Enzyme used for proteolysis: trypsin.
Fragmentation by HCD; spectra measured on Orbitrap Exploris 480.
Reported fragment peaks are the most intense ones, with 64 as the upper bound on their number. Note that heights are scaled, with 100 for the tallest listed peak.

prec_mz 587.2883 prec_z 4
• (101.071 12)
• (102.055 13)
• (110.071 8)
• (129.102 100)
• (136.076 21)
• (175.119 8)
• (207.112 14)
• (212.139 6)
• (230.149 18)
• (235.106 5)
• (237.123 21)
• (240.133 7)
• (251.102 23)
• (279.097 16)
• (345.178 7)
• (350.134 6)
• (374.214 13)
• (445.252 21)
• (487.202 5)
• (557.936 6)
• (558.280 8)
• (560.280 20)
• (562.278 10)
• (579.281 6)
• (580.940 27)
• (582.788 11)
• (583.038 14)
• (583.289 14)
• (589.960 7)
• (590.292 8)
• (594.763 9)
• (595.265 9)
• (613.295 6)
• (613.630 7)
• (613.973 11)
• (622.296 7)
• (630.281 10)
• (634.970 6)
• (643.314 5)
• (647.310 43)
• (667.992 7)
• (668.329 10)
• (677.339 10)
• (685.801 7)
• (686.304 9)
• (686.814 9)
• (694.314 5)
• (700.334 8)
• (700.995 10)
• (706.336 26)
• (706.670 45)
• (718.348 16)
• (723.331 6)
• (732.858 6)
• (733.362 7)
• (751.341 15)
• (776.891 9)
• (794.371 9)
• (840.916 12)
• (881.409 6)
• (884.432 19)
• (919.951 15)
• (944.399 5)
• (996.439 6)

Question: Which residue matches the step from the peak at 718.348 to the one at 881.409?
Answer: A residue mass of 163.063, that of tyrosine (Y), matches the observed gap of 163.061.

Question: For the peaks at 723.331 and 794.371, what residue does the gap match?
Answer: A difference of 71.040 is observed; it matches alanine (A), residue mass 71.037.

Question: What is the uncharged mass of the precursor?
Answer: Result 2345.124 Da; calc: (m/z − 1.00728) × 4.

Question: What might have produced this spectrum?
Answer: TKDYASGAAQKTKDYASDAAQR, probability 99%

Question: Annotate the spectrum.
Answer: 175.119 is y1, 374.214 is y3, 445.252 is y4, 560.280 is y5, 647.310 is y6, 718.348 is y7, 881.409 is y8, 996.439 is y9, 613.295 is y11++, 677.339 is y12++, 776.891 is y14++, 840.916 is y16++, 884.432 is y17++, 589.960 is y17+++, 919.951 is y18++, 613.630 is y18+++, 667.992 is y19+++, 706.336 is y20+++, 230.149 is b2, 345.178 is b3, 579.281 is b5, 723.331 is b7, 794.371 is b8, 733.362 is b14++, 630.281 is y6-NH3, 700.334 is y7-H2O, 668.329 is y12-H2O++, 732.858 is y13-NH3++, 212.139 is b2-H2O, 582.788 is p-H2O++++, 583.038 is p-NH3++++, 207.112 is int. YA-CO, 235.106 is int. YA, 251.102 is int. DY-CO, 279.097 is int. DY, 350.134 is int. DYA, 101.071 is immonium Q, 136.076 is immonium Y, 583.289 is p-NH3++++ isotope, 590.292 is y17+++ isotope, 706.670 is y20+++ isotope